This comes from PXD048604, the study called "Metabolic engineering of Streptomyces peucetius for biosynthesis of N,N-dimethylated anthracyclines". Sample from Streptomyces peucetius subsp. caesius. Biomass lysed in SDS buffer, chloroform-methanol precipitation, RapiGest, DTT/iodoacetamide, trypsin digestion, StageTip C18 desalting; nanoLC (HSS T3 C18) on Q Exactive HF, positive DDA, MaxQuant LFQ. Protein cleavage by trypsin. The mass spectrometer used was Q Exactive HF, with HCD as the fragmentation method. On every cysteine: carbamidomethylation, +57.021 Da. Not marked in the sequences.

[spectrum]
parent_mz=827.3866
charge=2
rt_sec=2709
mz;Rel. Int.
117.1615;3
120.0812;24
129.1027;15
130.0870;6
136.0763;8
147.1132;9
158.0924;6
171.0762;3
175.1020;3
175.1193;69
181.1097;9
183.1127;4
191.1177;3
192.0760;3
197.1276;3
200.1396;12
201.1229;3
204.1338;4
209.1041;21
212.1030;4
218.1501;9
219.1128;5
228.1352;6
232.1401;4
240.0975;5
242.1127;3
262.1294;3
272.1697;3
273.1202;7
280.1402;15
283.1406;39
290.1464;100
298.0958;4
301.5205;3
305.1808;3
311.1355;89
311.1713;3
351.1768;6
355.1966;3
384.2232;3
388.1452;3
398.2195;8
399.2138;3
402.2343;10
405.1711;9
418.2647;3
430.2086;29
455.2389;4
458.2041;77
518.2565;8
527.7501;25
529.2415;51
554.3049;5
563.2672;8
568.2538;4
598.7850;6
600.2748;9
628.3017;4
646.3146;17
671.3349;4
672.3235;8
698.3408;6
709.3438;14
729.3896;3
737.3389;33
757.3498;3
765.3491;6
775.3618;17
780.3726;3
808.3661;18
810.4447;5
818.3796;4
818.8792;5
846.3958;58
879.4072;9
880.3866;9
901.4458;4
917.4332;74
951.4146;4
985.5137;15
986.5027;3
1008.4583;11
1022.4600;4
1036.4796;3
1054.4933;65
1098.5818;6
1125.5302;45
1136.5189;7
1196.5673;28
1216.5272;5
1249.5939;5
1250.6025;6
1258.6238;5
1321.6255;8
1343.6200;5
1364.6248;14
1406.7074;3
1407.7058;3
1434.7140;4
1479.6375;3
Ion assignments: 175.12 y1; 290.15 y2; 405.17 y3; 518.26 y4; 646.31 y5; 775.36 y6; 846.40 y7; 917.43 y8; 1054.49 y9; 527.75 y9²⁺; 1125.53 y10; 563.27 y10²⁺; 1196.57 y11; 598.79 y11²⁺; 1343.62 y12; 672.32 y12²⁺; 240.10 b3; 311.14 b4; 458.20 b5; 529.24 b6; 600.27 b7; 737.34 b8; 808.37 b9; 879.41 b10; 1008.46 b11; 1136.52 b12; 1249.59 b13; 1364.62 b14; 1479.64 b15; 158.09 y1-NH3; 273.12 y2-NH3; 388.15 y3-NH3; 628.30 y5-H2O; 757.35 y6-H2O; 1036.48 y9-H2O; 212.10 a3; 283.14 a4; 430.21 a5; 709.34 a8; 818.38 precursor-H2O²⁺; 818.88 precursor-NH3²⁺; 181.11 int(AH-CO); 191.12 int(AF-CO); 209.10 int(AH); 219.11 int(AF); 280.14 int(AAH); 351.18 int(AAHA); 120.08 imm(F); 1250.60 b13+i
Proposed peptide: (pyro)-QAGAFAAHAAEQLDDR
Assignment confidence: 99%
Runners-up: -
Modified residues: cyclisation to pyroglutamate on the N-terminus | Mass error: +2.6 ppm | Explained intensity: 81% | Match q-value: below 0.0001 | Species: Streptomyces peucetius | Order taken from the database: Q1-G3